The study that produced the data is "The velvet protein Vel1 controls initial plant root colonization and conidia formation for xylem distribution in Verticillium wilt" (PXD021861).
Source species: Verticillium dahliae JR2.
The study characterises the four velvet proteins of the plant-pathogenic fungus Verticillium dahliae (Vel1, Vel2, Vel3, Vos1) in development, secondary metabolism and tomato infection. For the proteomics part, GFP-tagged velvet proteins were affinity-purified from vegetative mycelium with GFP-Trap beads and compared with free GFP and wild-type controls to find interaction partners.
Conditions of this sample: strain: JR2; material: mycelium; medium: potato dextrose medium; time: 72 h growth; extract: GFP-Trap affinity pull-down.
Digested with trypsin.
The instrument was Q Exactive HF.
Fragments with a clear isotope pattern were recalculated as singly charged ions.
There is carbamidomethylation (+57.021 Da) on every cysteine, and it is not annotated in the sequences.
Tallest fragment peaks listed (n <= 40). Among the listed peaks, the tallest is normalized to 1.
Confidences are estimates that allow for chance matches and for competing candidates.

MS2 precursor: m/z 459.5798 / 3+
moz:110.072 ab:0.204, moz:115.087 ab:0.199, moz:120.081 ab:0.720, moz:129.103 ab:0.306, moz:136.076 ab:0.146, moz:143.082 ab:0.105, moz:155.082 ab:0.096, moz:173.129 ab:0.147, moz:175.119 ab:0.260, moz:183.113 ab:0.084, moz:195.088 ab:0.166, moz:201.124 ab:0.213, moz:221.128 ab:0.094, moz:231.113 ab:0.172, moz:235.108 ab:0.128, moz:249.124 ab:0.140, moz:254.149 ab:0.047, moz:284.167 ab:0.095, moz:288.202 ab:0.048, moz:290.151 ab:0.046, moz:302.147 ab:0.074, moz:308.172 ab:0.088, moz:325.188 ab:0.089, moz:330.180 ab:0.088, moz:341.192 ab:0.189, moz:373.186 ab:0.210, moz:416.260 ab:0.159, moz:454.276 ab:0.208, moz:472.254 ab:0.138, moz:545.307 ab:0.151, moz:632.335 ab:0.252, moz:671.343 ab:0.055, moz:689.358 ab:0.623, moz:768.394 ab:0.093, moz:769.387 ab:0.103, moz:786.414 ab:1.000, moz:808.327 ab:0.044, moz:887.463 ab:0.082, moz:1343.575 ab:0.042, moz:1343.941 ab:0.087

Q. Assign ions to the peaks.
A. [(175.12, "y1 +R"), (288.20, "y2 +I"), (416.26, "y3 +Q"), (545.31, "y4 +E"), (632.34, "y5 +S"), (689.36, "y6 +G"), (786.41, "y7 +P"), (887.46, "y8 +T"), (143.08, "b2 +AA"), (290.15, "b3 +F"), (671.34, "y6-H2O"), (768.39, "y7-H2O"), (769.39, "y7-NH3"), (373.19, "b4-H2O"), (472.25, "b5-H2O"), (115.09, "a2"), (155.08, "int(PG)"), (173.13, "int(TV-CO)"), (183.11, "int(TV-H2O)"), (201.12, "int(TV)"), (221.13, "int(FT-CO)"), (231.11, "int(FT-H2O)"), (249.12, "int(FT)"), (120.08, "Imm-F")]

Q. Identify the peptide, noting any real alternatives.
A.
1. AAFTVTPGSEQIR: 90%

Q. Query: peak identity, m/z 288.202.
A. m/z 288.202 is y2: the last 2 residues (IR), charge 1+.

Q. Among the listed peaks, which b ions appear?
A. b2 and b3.